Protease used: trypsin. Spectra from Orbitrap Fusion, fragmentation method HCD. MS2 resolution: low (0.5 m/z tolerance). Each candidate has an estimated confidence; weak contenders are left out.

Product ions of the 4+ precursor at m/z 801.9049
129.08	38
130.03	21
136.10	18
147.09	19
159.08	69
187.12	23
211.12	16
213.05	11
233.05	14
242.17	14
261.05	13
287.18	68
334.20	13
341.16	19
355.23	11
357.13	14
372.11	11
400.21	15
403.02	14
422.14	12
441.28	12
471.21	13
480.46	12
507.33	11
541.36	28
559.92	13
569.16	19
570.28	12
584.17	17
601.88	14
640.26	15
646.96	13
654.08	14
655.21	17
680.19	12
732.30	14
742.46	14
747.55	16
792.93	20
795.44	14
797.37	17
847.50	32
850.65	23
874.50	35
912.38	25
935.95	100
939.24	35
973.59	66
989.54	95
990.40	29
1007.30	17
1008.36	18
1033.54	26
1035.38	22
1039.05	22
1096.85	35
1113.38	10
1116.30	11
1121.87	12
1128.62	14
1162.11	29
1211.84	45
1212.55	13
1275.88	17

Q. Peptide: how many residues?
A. Its length is 28 residues.

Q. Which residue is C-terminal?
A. Residue: lysine (K).

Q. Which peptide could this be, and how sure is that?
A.
1. TGQLAAIKVMDVTEDEEEEIKQEINMLK (firm, 99%)

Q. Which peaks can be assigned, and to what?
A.
| m/z | ion |
|---|---|
| 129.08 | y1-H2O |
| 147.09 | y1 |
| 159.08 | b2 |
| 242.17 | y2-H2O |
| 287.18 | b3 |
| 400.21 | b4 |
| 471.21 | b5 |
| 507.33 | b10 2+ |
| 655.21 | b7 |
| 747.55 | y6 |
| 874.50 | y14 2+ |
| 912.38 | y23 3+ |
| 935.95 | y24 3+ |
| 939.24 | y15 2+ |
| 973.59 | y25 3+ |
| 989.54 | y16 2+ |
| 1035.38 | y27 3+ |
| 1039.05 | y17 2+ |
| 1096.85 | y18 2+ |
| 1128.62 | b11 |
| 1162.11 | y19 2+ |
| 1211.84 | y20 2+ |
| 1275.88 | y21 2+ |

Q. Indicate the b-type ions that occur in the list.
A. b2, b3, b4, b5, b7, b10 and b11.